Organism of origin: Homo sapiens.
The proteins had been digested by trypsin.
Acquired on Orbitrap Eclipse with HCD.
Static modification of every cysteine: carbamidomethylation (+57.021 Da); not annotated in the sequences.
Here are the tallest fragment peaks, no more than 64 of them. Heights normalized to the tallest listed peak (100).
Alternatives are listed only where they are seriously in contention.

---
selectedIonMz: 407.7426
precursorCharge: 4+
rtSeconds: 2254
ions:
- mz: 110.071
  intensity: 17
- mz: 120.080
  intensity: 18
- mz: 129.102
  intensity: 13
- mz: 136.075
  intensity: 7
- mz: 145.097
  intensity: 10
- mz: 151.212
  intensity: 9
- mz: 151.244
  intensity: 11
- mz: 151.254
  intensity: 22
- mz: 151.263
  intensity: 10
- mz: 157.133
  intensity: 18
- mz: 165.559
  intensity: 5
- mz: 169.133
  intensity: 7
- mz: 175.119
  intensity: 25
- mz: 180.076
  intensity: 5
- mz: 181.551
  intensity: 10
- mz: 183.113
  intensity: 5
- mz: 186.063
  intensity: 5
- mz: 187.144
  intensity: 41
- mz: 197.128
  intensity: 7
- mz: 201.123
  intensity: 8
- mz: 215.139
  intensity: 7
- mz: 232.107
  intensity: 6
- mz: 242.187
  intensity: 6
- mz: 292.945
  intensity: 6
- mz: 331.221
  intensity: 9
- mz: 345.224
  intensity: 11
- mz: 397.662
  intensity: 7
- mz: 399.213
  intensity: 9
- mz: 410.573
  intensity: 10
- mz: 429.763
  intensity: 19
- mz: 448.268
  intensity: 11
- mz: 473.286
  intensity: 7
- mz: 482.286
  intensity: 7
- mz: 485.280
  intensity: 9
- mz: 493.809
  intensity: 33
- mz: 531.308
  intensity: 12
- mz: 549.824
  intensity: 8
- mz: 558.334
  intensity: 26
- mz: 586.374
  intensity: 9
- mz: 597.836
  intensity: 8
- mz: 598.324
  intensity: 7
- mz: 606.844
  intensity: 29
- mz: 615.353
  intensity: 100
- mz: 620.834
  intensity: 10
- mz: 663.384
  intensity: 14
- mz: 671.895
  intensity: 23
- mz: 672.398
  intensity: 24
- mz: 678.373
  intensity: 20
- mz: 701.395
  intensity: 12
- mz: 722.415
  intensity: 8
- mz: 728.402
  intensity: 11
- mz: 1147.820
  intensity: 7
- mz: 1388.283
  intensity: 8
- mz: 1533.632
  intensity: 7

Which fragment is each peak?
157.133 a(2) | 175.119 y(1) | 187.144 int. TL-28 | 197.128 int. TL-18 | 215.139 int. TL | 242.187 int. KL | 331.221 y(2) | 410.573 y(10)^3 | 429.763 y(7)^2 | 448.268 y(11)^3 | 485.280 b(13)^3 | 493.809 y(8)^2 | 549.824 y(9)-17^2 | 558.334 y(9)^2 | 606.844 y(10)-17^2 | 615.353 y(10)^2 | 663.384 y(11)-17^2 | 671.895 y(11)^2 | 672.398 y(11)^2 13C | 722.415 y(12)^2 | 728.402 y(6)-17

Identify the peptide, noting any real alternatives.
1. LATLNEKLTALERR (prob. 99%)

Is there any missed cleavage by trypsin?
2, located after K7 and R13.

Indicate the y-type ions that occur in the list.
y1, y2, y7, y8, y9, y10, y11 and y12.

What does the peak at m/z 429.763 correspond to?
The signal at m/z 429.763 corresponds to y(7)^2, namely the last 7 residues (LTALERR), charge 2+.